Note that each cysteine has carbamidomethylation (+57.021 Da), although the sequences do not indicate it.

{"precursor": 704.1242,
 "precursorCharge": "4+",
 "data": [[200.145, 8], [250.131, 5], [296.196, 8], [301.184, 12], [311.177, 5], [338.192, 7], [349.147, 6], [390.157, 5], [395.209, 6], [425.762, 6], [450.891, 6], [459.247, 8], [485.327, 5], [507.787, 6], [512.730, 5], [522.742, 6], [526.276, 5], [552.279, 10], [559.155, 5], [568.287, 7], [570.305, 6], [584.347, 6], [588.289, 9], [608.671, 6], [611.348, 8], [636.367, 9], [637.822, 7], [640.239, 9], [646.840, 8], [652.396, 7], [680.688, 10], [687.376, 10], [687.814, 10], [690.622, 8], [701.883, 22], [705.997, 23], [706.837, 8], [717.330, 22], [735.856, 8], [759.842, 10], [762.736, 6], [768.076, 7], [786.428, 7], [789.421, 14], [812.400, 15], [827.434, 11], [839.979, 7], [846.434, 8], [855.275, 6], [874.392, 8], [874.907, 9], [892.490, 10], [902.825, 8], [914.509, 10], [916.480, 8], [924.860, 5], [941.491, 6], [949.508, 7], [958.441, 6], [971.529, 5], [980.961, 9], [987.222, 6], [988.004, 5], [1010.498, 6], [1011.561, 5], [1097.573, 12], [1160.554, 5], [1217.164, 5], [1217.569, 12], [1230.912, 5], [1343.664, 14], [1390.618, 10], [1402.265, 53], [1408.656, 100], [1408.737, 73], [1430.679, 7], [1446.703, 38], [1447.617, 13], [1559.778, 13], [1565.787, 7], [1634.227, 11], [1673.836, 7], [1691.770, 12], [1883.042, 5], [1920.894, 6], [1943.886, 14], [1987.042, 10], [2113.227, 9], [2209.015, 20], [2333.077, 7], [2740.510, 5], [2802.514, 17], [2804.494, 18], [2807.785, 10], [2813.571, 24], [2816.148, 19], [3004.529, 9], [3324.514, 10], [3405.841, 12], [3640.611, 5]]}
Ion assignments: 459.247 (y3); 588.289 (y4); 717.330 (y5); 1097.573 (y9); 1446.703 (y12); 1559.778 (y13); 1673.836 (y14); 1987.042 (y17); 827.434 (b7); 812.400 (y6-H2O)
Interpretation: VLSHNLYTVLNIPHDPVALEEHFR (confidence 90%)
Chemical formula: C129H197N35O36
Theoretical neutral mass: 2812.4660 Da
Precursor mass error: +0.6 ppm
Explained intensity: 13%
Backbone bonds with an ion: 8 of 23
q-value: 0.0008
Source protein: Differentially expressed in FDCP 6 (Def6, Q8C2K1)
Organism: Mus musculus

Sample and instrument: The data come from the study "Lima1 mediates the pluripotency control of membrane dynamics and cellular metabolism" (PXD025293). The sample was taken from Mus musculus. The proteins had been digested by trypsin. The peptides were measured on timsTOF Pro. Where isotope peaks gave a fragment's charge, it was converted to its singly charged m/z.